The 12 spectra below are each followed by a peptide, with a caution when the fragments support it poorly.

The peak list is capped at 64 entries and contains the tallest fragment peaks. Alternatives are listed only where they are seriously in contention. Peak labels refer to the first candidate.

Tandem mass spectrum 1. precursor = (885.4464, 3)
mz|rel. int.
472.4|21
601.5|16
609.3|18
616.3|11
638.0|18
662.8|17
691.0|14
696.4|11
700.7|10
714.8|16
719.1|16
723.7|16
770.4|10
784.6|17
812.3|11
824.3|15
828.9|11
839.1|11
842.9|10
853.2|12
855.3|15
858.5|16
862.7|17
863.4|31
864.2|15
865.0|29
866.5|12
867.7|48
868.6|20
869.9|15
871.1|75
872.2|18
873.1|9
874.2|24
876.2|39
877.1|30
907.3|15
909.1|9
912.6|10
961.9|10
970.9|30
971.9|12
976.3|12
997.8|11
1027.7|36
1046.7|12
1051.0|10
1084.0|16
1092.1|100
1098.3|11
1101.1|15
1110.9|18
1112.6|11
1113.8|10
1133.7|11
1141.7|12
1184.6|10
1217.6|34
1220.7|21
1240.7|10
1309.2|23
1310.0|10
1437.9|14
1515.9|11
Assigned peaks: 472.4 y4, 601.5 y5, 1217.6 y10, 609.3 y10^2+, 691.0 y11^2+, 828.9 y13^2+, 770.4 b6, 638.0 b10^2+, 1437.9 b11, 970.9 b15^2+, 1027.7 b16^2+, 1092.1 b17^2+, 1240.7 b20^2+, 696.4 y6-18
Top candidate: IWEANREVYLYPENYLEPSLR
Conf.: 0.98
Calculated monoisotopic mass: 2653.3177 Da

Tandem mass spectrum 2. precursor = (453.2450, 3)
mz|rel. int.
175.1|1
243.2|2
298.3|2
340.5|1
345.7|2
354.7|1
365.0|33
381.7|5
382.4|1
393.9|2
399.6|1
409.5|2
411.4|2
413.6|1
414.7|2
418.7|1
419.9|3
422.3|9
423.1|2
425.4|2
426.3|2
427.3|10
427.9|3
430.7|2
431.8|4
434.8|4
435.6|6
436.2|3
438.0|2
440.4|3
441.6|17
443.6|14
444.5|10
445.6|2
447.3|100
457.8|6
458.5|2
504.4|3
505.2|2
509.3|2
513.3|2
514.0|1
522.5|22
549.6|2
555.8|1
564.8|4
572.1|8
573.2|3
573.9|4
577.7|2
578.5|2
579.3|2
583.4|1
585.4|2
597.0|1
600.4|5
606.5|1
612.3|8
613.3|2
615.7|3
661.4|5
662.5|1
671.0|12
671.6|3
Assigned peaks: none made
Top candidate: unidentified

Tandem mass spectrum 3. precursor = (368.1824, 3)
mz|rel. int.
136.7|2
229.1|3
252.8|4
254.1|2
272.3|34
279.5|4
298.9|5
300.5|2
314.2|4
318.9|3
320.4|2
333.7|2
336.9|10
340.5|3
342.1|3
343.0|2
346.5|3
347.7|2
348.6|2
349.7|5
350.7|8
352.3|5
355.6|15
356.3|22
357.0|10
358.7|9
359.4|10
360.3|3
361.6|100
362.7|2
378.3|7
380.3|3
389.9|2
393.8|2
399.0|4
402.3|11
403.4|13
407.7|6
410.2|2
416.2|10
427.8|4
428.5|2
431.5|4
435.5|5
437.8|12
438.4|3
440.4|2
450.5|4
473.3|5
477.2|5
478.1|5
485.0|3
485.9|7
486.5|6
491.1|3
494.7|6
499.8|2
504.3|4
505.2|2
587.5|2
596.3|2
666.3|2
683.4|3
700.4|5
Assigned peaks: none made
Top candidate: no reliable match

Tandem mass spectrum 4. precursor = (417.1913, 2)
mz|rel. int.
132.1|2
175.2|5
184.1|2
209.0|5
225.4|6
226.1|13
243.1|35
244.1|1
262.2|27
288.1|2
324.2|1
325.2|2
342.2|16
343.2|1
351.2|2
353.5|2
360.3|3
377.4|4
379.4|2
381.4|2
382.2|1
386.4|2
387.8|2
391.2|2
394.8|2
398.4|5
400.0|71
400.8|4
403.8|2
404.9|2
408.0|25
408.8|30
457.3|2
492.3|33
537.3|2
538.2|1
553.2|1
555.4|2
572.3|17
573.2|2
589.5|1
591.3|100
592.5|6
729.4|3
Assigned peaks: 175.2 y1, 262.2 y2, 377.4 y3, 492.3 y4, 591.3 y5, 243.1 b2, 342.2 b3, 572.3 b5, 351.2 y6-18^2+, 226.1 b2-17, 408.0 p-18^2+, 592.5 y5 isotope
Top candidate: NQVDDSR
Conf.: 0.95
Calculated monoisotopic mass: 832.3675 Da

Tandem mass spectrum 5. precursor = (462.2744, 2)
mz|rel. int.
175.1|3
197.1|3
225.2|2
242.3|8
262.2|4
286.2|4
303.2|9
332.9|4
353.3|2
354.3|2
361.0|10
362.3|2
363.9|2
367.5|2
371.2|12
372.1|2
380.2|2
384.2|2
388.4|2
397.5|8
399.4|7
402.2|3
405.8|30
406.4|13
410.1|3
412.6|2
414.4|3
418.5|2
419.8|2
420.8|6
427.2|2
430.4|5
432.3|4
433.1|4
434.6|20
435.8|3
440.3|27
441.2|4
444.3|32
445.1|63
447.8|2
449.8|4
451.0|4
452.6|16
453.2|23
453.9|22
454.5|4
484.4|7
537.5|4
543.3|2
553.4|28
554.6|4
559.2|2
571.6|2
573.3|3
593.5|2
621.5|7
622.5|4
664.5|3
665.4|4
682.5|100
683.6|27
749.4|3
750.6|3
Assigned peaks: 175.1 y1, 303.2 y2, 440.3 y3, 553.4 y4, 682.5 y5, 405.8 y6^2+, 242.3 b2, 371.2 b3, 484.4 b4, 621.5 b5, 749.4 b6, 286.2 y2-17, 664.5 y5-18, 665.4 y5-17, 353.3 b3-18, 453.2 p-18^2+, 372.1 b3 isotope, 441.2 y3 isotope, 554.6 y4 isotope, 683.6 y5 isotope
Top candidate: IKEIHQR
Conf.: 0.95
Calculated monoisotopic mass: 922.5348 Da

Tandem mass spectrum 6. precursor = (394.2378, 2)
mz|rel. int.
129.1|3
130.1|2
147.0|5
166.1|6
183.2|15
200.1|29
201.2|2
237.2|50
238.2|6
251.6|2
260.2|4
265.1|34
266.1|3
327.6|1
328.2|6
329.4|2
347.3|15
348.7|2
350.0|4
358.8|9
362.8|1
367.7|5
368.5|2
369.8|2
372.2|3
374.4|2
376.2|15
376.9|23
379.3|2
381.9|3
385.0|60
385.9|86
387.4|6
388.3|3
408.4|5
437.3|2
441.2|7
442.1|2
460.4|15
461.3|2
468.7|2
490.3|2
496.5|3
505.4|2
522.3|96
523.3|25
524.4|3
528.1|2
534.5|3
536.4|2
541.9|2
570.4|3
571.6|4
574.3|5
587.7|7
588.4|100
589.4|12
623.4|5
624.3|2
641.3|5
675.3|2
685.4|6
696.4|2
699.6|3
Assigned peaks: none made
Top candidate: no reliable match

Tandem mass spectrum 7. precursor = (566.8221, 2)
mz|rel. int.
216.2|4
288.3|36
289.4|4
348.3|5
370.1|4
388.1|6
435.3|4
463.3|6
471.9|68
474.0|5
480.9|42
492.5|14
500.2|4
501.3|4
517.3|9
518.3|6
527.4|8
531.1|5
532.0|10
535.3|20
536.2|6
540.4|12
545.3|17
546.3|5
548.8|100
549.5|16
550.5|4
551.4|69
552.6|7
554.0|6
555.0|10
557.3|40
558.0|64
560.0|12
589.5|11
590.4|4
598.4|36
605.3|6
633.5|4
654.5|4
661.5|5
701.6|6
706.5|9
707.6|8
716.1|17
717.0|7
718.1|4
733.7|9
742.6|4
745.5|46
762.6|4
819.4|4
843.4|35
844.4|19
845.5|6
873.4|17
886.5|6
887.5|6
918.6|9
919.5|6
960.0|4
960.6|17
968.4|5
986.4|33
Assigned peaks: 598.4 y5, 745.5 y6, 960.6 y8, 480.9 y8^2+, 388.1 b4, 535.3 b5, 873.4 b8, 986.4 b9, 370.1 b4-18, 517.3 b5-18, 968.4 b9-18, 558.0 p-18^2+, 536.2 b5 isotope
Top candidate: ATSQFPQLIK
Conf.: 0.95
Calculated monoisotopic mass: 1131.6288 Da

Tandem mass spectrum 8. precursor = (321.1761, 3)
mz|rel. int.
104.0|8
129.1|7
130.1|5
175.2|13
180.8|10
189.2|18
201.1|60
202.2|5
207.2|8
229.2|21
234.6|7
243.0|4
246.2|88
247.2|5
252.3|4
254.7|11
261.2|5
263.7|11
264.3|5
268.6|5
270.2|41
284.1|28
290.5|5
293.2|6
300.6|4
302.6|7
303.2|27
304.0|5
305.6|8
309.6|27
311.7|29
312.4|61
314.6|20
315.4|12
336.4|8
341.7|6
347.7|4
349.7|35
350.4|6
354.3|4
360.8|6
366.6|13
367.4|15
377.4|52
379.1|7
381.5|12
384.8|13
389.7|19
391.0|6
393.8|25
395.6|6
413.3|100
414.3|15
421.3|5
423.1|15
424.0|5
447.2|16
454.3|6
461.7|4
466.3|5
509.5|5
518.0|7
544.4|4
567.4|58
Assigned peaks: 175.2 y1, 246.2 y2, 377.4 y3, 189.2 y3^2+, 309.6 y5^2+, 367.4 y6^2+, 229.2 b2, 349.7 b6-18^2+, 201.1 a2, 104.0 imm M
Top candidate: EVDKIMAR
Conf.: 0.60

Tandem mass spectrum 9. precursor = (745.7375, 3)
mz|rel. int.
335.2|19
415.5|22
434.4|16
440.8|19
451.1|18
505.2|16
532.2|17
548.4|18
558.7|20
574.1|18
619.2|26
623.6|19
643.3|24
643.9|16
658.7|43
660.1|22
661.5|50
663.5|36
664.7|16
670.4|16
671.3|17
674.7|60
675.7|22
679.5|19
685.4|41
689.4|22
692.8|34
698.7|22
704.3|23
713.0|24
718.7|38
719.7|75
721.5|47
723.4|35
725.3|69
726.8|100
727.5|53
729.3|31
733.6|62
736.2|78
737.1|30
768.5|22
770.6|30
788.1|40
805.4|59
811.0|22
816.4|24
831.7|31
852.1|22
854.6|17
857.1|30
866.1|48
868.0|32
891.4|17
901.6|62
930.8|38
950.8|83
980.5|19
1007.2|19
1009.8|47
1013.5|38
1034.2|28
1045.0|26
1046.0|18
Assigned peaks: none made
Top candidate: no confident match

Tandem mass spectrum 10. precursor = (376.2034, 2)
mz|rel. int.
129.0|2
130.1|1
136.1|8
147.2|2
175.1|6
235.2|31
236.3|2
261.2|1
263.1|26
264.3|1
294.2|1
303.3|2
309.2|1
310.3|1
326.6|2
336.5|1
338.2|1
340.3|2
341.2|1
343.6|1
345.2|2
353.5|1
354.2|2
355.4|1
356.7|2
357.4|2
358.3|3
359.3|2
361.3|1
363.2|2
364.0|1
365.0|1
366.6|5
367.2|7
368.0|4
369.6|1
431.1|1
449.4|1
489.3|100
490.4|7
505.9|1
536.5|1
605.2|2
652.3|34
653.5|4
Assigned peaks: 147.2 y1, 303.3 y3, 489.3 y5, 652.3 y6, 263.1 b2, 605.2 b6, 357.4 y4-17, 235.2 a2, 367.2 p-18^2+, 136.1 imm Y, 490.4 y5 isotope, 653.5 y6 isotope
Top candidate: VYDAGVK
Conf.: 0.75

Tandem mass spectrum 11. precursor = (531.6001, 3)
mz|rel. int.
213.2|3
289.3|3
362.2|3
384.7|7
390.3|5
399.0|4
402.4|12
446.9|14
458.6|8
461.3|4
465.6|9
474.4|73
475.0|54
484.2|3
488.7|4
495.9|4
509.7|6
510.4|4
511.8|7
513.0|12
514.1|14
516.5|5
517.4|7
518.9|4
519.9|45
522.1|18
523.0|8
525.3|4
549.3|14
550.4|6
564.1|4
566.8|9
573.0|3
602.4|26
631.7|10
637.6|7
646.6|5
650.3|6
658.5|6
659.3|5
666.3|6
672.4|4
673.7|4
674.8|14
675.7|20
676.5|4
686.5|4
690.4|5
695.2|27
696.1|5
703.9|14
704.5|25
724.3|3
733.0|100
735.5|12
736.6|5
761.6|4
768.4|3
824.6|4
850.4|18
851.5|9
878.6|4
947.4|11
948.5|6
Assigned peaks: 402.4 y7^2+, 566.8 y10^2+, 602.4 y11^2+, 675.7 y12^2+, 704.5 y13^2+, 733.0 y14^2+, 768.4 y15^2+, 513.0 y15^3+, 390.3 b5, 461.3 b6
Top candidate: GAGGFASELAFHPFGK
Conf.: 0.99
Calculated monoisotopic mass: 1591.7783 Da

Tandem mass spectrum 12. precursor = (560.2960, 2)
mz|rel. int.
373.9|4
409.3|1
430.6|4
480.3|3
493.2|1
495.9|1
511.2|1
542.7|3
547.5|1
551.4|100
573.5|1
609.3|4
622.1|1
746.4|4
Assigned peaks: none made
Top candidate: none found

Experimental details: Species in the dataset: Bathymodiolus thermophilus and Bathymodiolus azoricus. Proteolysis: trypsin. Expect fragment mass errors of up to 0.5 m/z.